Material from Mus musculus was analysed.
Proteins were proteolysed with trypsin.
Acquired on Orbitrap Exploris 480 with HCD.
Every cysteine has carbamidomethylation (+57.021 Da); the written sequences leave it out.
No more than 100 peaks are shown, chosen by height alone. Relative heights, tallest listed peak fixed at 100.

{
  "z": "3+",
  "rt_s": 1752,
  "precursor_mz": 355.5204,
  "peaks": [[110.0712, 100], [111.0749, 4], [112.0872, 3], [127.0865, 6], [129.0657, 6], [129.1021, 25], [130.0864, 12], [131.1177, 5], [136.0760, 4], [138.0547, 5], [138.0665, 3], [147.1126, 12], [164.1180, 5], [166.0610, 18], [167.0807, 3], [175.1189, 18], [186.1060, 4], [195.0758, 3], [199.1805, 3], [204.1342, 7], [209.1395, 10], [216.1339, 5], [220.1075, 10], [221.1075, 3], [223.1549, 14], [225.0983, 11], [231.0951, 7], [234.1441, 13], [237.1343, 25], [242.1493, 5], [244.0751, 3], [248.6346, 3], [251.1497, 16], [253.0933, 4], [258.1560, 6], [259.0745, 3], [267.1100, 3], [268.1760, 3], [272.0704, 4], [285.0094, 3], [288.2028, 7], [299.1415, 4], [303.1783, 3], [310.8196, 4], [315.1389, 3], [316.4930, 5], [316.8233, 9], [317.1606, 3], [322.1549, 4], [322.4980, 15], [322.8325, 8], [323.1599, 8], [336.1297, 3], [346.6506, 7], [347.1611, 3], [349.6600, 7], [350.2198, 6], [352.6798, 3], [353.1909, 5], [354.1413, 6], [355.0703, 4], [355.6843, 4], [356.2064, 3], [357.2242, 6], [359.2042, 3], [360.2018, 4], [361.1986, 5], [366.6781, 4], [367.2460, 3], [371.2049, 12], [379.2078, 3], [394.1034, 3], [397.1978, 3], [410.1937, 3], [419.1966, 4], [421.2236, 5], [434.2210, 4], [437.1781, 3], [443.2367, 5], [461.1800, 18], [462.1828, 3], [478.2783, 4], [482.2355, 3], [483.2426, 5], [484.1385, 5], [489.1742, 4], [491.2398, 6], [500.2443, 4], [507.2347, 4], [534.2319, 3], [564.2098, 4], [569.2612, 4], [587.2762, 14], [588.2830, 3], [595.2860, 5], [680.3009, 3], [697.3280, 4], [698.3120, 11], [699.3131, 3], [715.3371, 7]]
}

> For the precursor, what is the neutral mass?
1063.539 Da, i.e. (m/z − 1.00728) × 3.

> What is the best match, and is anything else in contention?
VHLQSEHSK
Chance of being right: 99%

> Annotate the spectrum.
147.1126: y1
234.1441: y2
371.2049: y3
186.1060: y3^2
500.2443: y4
587.2762: y5
715.3371: y6
483.2426: y8^2
322.4980: y8^3
237.1343: b2
350.2198: b3
478.2783: b4
129.1021: y1-H2O
130.0864: y1-NH3
216.1339: y2-H2O
353.1909: y3-H2O
482.2355: y4-H2O
569.2612: y5-H2O
697.3280: y6-H2O
698.3120: y6-NH3
349.6600: y6-NH3^2
209.1395: a2
336.1297: internal SEH-H2O
354.1413: internal SEH
379.2078: internal HLQ
110.0712: imm H
111.0749: imm H M+1
322.8325: y8^3 M+1
588.2830: y5 M+1
699.3131: y6-NH3 M+1